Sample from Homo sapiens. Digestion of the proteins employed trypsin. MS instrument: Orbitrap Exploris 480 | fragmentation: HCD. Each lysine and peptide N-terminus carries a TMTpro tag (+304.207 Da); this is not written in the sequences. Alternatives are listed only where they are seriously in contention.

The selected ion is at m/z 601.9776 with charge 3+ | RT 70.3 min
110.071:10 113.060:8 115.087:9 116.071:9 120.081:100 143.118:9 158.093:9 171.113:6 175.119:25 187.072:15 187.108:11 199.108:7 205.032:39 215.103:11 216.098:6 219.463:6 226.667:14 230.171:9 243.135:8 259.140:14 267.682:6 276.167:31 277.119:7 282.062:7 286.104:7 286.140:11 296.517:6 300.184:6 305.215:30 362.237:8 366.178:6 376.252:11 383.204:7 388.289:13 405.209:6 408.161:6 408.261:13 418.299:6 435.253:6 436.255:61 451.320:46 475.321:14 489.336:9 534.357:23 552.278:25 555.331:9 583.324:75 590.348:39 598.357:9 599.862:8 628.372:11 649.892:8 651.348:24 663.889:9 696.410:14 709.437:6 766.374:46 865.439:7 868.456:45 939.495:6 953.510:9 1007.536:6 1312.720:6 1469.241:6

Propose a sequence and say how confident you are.
MFLGDAVDVFETR
Confidence in the match: 0.99

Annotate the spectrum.
175.12,y1 +R
276.17,y2 +T
405.21,y3 +E
552.28,y4 +F
651.35,y5 +V
766.37,y6 +D
865.44,y7 +V
436.26,b1 +M
583.32,b2 +F
696.41,b3 +L
868.46,b5 +GD
939.50,b6 +A
158.09,y1-NH3
259.14,y2-NH3
408.26,a1
555.33,a2
143.12,LG-CO internal
171.11,LG internal
187.07,DA internal
187.11,VD-CO internal
215.10,VD internal
277.12,FE internal
286.14,LGD internal
120.08,imm F
305.22,intact tag

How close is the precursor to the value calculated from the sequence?
Expected m/z 601.9805; deviation -4.9 ppm.

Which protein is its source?
Nucleoporin p58/p45 (NUP58, Q9BVL2), residues 423 to 435.

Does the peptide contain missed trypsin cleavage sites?
No missed cleavages.